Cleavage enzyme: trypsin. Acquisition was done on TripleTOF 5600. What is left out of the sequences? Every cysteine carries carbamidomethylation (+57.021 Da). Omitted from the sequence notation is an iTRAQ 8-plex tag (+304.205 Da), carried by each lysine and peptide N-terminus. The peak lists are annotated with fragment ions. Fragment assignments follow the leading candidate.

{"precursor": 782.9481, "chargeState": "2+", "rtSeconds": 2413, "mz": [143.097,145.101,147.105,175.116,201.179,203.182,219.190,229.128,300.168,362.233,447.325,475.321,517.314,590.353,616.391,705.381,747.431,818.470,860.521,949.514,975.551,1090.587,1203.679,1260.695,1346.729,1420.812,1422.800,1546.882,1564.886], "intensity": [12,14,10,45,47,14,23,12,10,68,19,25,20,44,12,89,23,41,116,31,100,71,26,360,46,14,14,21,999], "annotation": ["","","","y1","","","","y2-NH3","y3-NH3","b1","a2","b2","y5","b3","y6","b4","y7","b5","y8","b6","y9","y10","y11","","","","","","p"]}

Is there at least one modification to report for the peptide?
No modifications to list.

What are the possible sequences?
GIDDIMVSLAAR
Estimated confidence: high, 99%
Next best: none

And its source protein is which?
Ferredoxin--NADP reductase, chloroplastic (Ahy_A01g003976, A0A445EUV7), residues 329 to 340 (shared; other genes: 1).

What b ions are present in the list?
b1, b2, b3, b4, b5 and b6.